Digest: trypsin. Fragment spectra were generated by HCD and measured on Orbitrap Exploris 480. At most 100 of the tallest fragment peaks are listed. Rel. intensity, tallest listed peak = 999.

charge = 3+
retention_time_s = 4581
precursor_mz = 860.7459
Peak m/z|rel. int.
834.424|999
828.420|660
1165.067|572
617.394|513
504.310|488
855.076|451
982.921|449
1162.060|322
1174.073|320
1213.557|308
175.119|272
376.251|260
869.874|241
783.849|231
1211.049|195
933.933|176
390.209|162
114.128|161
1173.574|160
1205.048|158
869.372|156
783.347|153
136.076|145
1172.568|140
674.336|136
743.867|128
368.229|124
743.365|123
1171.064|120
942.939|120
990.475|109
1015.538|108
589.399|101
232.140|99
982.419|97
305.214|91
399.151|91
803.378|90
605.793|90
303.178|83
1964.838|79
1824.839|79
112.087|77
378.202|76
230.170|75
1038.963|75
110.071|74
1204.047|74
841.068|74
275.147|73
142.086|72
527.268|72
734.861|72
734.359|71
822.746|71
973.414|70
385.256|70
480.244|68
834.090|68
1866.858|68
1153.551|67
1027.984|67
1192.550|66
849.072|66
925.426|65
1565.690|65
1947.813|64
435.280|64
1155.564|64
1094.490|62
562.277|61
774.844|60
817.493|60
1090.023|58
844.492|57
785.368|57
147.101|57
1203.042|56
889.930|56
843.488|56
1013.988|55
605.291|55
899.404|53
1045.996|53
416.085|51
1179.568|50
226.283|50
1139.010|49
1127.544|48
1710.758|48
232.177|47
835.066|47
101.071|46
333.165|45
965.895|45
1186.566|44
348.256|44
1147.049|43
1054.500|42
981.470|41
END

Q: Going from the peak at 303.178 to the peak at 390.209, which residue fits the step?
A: gap=87.031; residue=serine (S); residue mass=87.032

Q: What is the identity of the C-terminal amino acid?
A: Arginine, i.e. R.

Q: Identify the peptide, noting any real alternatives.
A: [TMTpro]-AQIPEGDY[Phospho]LSYREFHSAGR
Estimated confidence: 98%
Other candidates: n/a

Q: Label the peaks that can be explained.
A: 101.07 Imm-Q; 110.07 Imm-H; 112.09 Imm-R-NH3; 136.08 Imm-Y; 175.12 y1+; 232.14 y2+; 303.18 y3+; 305.21 cleaved tag; 348.26 a1+; 376.25 b1+; 390.21 y4+; 399.15 internal PEGD; 416.09 internal GDY[Phospho]; 480.24 y8++; 504.31 b2+; 527.27 y5+; 589.40 a3+; 605.29 y10++; 617.39 b3+; 674.34 y6+; 783.35 y12++; 783.85 y12++ iso1; 785.37 y7-H2O+; 803.38 y7+; 843.49 b5+; 844.49 b5+ iso1; 855.08 parent-NH3+++; 869.37 y14++; 869.87 y14++ iso1; 973.41 y16-H2O++; 982.42 y16++; 1015.54 b7+; 1038.96 y17++; 1192.55 y10-NH3+; 1565.69 y12+

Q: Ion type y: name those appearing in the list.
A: y1, y2, y3, y4, y5, y6, y7, y8, y10, y12, y14, y16 and y17.

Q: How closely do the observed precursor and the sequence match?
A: Theoretical m/z = 860.7450, thus error = +1.1 ppm.